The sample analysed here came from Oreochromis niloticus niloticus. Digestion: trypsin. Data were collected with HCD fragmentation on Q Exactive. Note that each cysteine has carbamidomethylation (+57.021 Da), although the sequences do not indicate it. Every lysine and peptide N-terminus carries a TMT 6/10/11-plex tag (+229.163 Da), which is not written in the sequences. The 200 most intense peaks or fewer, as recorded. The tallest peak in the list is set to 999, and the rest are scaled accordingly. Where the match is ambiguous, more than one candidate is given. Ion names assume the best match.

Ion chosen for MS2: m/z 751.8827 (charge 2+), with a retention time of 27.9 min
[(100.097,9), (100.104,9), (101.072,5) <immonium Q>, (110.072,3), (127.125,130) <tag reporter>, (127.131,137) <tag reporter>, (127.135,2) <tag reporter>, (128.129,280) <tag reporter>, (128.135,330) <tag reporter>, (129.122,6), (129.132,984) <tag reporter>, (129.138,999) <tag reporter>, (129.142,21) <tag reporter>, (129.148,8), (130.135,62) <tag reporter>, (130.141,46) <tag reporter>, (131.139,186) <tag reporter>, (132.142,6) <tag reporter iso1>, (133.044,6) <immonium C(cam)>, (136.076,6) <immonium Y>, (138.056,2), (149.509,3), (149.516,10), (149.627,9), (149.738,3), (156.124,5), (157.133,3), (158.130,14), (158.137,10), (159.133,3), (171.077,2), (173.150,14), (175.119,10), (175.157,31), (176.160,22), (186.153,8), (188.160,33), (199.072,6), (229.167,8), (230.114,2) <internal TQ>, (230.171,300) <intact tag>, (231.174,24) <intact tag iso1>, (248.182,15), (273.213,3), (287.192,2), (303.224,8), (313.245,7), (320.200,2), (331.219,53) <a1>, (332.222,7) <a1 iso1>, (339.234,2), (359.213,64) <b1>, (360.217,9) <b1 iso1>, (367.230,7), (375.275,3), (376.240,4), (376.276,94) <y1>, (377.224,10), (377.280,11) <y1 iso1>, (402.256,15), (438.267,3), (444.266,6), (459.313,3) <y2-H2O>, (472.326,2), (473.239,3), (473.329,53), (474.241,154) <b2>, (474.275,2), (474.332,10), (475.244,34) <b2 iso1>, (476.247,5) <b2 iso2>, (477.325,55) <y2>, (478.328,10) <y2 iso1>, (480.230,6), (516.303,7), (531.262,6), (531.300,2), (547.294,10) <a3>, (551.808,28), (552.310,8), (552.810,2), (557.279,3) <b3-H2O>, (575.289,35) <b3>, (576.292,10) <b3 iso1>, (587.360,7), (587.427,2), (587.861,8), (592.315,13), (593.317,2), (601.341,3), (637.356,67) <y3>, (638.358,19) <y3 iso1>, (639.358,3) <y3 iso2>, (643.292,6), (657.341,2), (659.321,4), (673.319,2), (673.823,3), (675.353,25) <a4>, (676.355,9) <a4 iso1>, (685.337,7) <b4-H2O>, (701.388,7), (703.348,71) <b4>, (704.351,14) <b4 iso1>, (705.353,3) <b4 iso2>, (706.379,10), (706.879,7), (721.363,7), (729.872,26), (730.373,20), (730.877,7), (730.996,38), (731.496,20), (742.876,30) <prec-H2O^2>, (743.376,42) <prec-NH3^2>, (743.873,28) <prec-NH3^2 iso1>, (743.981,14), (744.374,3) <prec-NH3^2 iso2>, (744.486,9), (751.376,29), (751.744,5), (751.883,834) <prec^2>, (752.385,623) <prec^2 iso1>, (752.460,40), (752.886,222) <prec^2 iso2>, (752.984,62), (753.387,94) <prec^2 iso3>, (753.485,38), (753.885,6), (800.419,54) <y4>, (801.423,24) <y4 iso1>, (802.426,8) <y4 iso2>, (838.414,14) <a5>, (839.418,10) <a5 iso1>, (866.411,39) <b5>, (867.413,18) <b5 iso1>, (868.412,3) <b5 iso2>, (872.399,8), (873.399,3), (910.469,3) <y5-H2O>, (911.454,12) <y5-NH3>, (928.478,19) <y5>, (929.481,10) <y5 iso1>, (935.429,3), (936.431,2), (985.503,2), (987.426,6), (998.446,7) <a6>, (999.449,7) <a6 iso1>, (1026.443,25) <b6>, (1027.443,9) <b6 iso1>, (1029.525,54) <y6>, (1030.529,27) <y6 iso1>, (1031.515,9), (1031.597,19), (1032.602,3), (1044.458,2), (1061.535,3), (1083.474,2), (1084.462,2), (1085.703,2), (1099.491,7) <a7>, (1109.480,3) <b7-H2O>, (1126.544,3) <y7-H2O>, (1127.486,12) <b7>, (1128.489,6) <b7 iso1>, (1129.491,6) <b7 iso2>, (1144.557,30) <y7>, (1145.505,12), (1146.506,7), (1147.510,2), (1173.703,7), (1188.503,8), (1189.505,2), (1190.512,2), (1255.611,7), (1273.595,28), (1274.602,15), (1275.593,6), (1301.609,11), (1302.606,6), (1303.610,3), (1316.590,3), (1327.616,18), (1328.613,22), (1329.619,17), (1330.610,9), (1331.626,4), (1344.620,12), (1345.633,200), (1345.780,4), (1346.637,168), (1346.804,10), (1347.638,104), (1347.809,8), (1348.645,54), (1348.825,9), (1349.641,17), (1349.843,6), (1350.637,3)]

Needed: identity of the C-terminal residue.
Lysine, K.

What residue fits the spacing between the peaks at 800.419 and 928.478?
Between the peaks lies a gap of 128.059, matching glutamine (Q), for which the residue mass is 128.059.

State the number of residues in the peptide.
Its length is 8 residues.

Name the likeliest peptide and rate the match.
EDTQYCTK 99%

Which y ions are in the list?
y1, y2, y3, y4, y5, y6 and y7.

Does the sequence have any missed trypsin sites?
No site was missed.